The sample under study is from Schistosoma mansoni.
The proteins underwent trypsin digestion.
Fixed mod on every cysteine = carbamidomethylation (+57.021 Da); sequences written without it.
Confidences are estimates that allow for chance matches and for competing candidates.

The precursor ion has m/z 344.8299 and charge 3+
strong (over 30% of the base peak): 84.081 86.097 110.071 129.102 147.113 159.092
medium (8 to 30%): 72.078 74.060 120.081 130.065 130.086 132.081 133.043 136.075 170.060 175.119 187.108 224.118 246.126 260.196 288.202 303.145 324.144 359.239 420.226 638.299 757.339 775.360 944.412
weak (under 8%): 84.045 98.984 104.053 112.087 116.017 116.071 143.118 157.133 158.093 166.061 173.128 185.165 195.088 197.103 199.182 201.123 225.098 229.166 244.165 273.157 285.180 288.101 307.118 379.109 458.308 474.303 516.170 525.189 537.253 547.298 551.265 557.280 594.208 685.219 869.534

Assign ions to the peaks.
| m/z | ion |
|---|---|
| 74.060 | y1^2+ |
| 84.081 | K-NH3 immonium |
| 86.097 | L/I immonium |
| 104.053 | M immonium |
| 110.071 | H immonium |
| 129.102 | y1-H2O |
| 130.086 | y1-NH3 |
| 133.043 | C(cam) immonium |
| 147.113 | y1 |
| 159.092 | W immonium |
| 197.103 | internal HS-CO |
| 225.098 | internal HS |
| 260.196 | y2 |
| 324.144 | internal WH |
| 379.109 | internal SMC |
| 420.226 | y3 |
| 516.170 | internal HSMC |
| 551.265 | y4 |
| 638.299 | y5 |
| 775.360 | y6 |
| 944.412 | y7-NH3 |

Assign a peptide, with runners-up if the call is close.
AWHSMCLK (confident)

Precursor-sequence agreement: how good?
Error -0.2 ppm vs. calculated m/z 344.8300.

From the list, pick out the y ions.
y1, y2, y3, y4, y5 and y6.

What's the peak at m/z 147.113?
The identity of the m/z 147.113 peak is y1: the last residue (K), charge 1+.